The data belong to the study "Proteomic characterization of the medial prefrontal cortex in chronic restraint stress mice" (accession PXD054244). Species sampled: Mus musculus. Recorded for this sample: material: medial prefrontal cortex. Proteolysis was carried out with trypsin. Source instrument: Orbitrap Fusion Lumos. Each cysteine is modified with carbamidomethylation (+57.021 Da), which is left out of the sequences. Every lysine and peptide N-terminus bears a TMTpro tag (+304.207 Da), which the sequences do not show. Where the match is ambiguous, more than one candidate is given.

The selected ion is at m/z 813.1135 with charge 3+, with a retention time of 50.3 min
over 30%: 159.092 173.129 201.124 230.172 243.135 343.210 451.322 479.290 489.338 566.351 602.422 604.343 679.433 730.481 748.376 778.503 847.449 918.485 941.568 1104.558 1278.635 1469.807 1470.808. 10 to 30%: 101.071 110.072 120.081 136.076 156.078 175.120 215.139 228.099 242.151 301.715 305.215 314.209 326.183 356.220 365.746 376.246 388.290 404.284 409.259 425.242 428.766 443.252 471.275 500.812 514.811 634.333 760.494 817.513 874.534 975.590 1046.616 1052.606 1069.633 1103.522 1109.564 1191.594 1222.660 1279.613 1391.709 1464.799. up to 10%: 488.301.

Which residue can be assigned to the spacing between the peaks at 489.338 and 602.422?
Observed 113.084, residue mass 113.084, matched to leucine or isoleucine (L/I).

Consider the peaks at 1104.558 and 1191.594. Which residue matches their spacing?
The separation is 87.036, consistent with serine (S) at residue mass 87.032.

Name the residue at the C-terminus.
Arginine (R)

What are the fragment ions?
{"101.071": "immonium Q", "136.076": "immonium Y", "159.092": "immonium W", "175.120": "y1", "305.215": "tag ion", "326.183": "y3-NH3", "343.210": "y3", "489.338": "b2", "602.422": "b3", "634.333": "y5", "730.481": "b4", "748.376": "y6", "817.513": "b5", "847.449": "y7", "874.534": "b6", "918.485": "y8", "975.590": "b7", "1046.616": "b8", "1104.558": "y9", "1191.594": "y10", "1278.635": "y11", "1391.709": "y12"}

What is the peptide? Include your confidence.
AIIQSGTALSSWAVNYQPAR
Conf.: 0.99
Next best: nothing close

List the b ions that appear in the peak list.
b2, b3, b4, b5, b6, b7 and b8.

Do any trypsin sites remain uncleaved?
The peptide contains none.

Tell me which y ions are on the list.
y1, y3, y5, y6, y7, y8, y9, y10, y11 and y12.

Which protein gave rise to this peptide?
Neuroligin 4-like (Nlgn4l, B0F2B4), residues 285 to 304; the same sequence is also encoded elsewhere (other genes: 1).